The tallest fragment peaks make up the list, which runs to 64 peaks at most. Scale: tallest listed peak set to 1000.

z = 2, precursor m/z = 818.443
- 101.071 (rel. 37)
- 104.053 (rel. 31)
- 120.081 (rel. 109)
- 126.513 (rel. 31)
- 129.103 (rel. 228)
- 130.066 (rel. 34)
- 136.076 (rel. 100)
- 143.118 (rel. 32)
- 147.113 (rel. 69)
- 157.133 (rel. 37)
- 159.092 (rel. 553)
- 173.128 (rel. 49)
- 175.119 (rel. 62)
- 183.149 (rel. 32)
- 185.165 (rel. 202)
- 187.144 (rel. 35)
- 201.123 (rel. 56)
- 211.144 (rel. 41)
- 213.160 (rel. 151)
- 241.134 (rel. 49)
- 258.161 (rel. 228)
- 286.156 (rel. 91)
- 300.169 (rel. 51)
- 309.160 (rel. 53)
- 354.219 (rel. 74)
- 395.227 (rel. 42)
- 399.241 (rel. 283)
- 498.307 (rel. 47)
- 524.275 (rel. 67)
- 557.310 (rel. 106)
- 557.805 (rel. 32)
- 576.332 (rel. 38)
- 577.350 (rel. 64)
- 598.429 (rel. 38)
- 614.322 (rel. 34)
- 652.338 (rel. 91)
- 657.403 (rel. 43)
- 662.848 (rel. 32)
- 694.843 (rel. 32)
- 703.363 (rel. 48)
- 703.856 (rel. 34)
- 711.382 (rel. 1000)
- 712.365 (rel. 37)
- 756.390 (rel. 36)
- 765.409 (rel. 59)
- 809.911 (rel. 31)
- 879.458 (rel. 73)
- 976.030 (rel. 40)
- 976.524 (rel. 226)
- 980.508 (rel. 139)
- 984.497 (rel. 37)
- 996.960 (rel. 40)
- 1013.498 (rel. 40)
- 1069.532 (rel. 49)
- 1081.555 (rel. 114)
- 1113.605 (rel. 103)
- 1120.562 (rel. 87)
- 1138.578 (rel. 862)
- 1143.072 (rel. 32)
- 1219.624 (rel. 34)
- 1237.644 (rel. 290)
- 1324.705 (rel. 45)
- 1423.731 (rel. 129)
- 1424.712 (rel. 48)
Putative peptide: VIWVGTTNLQETFK (high)
PTMs: none
From protein: RNA 2',3'-cyclic phosphodiesterase (LigT, Q6LZL3)
Position in protein: 83-96
Taxon: Methanococcus maripaludis
Measured neutral mass: 1634.871 Da
Stretches of unproven order: V1-I2, T12-F13
Peak identities: y10 (1138.58), immonium W (159.09), y11 (1237.64), b3 (399.24), y1-H2O (129.10), WV-CO internal (258.16), a2 (185.17), b2 (213.16), y8 (980.51), y12 (1423.73), y9 (1081.56), immonium F (120.08), WV internal (286.16), y5 (652.34), y10-H2O (1120.56), y7 (879.46), y1 (147.11), y4 (524.28), y6 (765.41), y12-H2O^2 (703.36), b4 (498.31), b12-H2O (1324.71), y3 (395.23), y12^2 (712.37), immonium Q (101.07), y12-NH3^2 (703.86), y11-H2O (1219.62)

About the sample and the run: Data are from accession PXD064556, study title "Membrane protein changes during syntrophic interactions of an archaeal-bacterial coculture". Species in the dataset: Nitratidesulfovibrio vulgaris str. Hildenborough and Methanococcus maripaludis S2. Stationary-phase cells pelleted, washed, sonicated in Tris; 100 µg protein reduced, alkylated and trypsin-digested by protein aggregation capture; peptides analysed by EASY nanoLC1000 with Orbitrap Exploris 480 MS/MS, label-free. Sample details: treatment: monoculture; material: whole cells; medium: CCMA medium, anaerobic, 37 °C; time: stationary phase. Proteolytic enzyme: trypsin. Instrument used: Orbitrap Exploris 480. Fragmentation used: HCD.